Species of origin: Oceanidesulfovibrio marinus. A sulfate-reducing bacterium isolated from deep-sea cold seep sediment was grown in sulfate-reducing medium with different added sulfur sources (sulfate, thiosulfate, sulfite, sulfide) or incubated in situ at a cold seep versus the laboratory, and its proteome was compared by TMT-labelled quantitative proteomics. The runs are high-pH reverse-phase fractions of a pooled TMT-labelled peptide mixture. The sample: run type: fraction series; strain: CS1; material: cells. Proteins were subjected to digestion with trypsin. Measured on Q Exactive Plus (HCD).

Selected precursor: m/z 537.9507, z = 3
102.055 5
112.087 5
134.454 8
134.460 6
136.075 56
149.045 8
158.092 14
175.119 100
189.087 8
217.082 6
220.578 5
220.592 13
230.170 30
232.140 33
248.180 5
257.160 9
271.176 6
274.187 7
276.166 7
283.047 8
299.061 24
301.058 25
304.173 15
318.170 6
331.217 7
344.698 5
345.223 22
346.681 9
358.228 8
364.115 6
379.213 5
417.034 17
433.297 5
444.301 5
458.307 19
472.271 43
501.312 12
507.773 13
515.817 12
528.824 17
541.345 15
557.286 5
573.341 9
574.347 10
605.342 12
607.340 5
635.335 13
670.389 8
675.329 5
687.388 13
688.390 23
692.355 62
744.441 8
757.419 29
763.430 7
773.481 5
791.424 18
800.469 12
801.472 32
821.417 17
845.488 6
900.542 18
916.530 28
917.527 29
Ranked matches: {"[TMT6plex]-QNYGVSEM[Oxidation]LIGR": "99%"}
Formula: C66[13C]4H115N18[15N]O22S | Precursor mass error: +0.8 ppm | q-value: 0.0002 | Protein: sulfate adenylyltransferase (sat, A0A6P1ZKR7) | Location: 292-303 | Order not fixed by the main ion series: S6-E7
Ions assigned:
175.119  y_1
692.355  b_4
136.075  immonium Y
472.271  b_2
232.140  y_2
230.170  whole tag
757.419  y_7-CH4SO
345.223  y_3
458.307  y_4
791.424  b_5
821.417  y_7
541.345  y_5-CH4SO
158.092  y_1-NH3
635.335  b_3
605.342  y_5
189.087  SE-CO internal
670.389  y_6-CH4SO
358.228  b_1
763.430  a_5
217.082  SE internal
364.115  SEM[Oxidation] internal
675.329  b_4-NH3
112.087  immonium R-NH3
102.055  immonium E
607.340  a_3
Likely also present: [TMT6plex]-TIENLVR/2 at m/z 537.33, with y_2 274.187, b_2 444.301, y_4 501.312, b_3 573.341, b_4 687.388, b_5 800.469